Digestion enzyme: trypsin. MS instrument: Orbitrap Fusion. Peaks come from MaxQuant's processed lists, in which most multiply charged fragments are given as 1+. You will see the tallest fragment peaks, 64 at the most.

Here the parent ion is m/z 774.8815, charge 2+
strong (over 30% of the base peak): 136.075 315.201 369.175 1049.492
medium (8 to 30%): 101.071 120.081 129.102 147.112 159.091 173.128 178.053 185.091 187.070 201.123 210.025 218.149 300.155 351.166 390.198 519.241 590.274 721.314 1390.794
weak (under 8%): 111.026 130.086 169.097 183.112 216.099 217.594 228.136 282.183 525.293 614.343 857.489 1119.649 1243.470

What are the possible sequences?
* EGLSISQLMAENEK | near certain

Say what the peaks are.
101.071 (imm Q), 129.102 (y1-H2O), 130.086 (y1-NH3), 147.112 (y1), 187.070 (b2), 300.155 (b3), 369.175 (b4-H2O), 390.198 (y3), 519.241 (y4), 590.274 (y5), 721.314 (y6), 1049.492 (y9)

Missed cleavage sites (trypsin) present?
Zero missed sites.

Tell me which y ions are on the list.
y1, y3, y4, y5, y6 and y9.

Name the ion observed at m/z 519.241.
It is y4 at m/z 519.241: the last 4 residues (ENEK), charge 1+.

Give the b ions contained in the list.
b2 and b3.